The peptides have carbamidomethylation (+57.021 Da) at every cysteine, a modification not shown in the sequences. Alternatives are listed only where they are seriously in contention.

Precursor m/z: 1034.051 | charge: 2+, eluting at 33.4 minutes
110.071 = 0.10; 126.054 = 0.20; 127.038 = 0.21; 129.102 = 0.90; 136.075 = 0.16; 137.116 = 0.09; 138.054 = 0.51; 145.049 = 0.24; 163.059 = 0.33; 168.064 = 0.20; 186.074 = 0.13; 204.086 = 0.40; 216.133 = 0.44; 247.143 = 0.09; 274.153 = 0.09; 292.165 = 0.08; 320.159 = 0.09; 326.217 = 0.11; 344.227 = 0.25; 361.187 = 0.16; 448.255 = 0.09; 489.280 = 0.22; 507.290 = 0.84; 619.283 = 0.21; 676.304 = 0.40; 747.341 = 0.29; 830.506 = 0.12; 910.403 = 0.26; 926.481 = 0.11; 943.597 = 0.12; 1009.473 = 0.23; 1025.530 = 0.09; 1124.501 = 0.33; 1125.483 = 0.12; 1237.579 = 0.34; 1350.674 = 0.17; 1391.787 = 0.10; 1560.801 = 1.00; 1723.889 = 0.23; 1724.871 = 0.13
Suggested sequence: SKKYPLLLDVYAGPCSQK
Certainty: high, 99%
Other contenders: none
Mods: only the fixed ones; Molecular formula: C94H151N23O27S; Theoretical neutral mass: 2066.0870 Da; Explained intensity: 66%; Backbone bonds with an ion: 11 of 17; Taxon: Homo sapiens; Measured neutral mass: 2066.087 Da; Residues the ladder does not order: S1-K2, P5-L6, P14-K18
Assignments:
110.071 = 0.10 <?>; 126.054 = 0.20 <?>; 127.038 = 0.21 <?>; 129.102 = 0.90 <y1-H2O>; 136.075 = 0.16 <imm(Y)>; 137.116 = 0.09 <?>; 138.054 = 0.51 <?>; 145.049 = 0.24 <?>; 163.059 = 0.33 <?>; 168.064 = 0.20 <?>; 186.074 = 0.13 <?>; 204.086 = 0.40 <?>; 216.133 = 0.44 <b2>; 247.143 = 0.09 <?>; 274.153 = 0.09 <?>; 292.165 = 0.08 <int KY>; 320.159 = 0.09 <?>; 326.217 = 0.11 <b3-H2O>; 344.227 = 0.25 <b3>; 361.187 = 0.16 <?>; 448.255 = 0.09 <?>; 489.280 = 0.22 <b4-H2O>; 507.290 = 0.84 <b4>; 619.283 = 0.21 <y5>; 676.304 = 0.40 <y6>; 747.341 = 0.29 <y7>; 830.506 = 0.12 <b7>; 910.403 = 0.26 <y8>; 926.481 = 0.11 <y16++>; 943.597 = 0.12 <b8>; 1009.473 = 0.23 <y9>; 1025.530 = 0.09 <p-NH3++>; 1124.501 = 0.33 <y10>; 1125.483 = 0.12 <?>; 1237.579 = 0.34 <y11>; 1350.674 = 0.17 <y12>; 1391.787 = 0.10 <b12>; 1560.801 = 1.00 <y14>; 1723.889 = 0.23 <?>; 1724.871 = 0.13 <?>

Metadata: Sample: Homo sapiens. Experimental condition: material: primary proximal tubular epithelial cells; method: SILAC spike-in (heavy reference), Q Exactive. The experiment used HCD for fragmentation.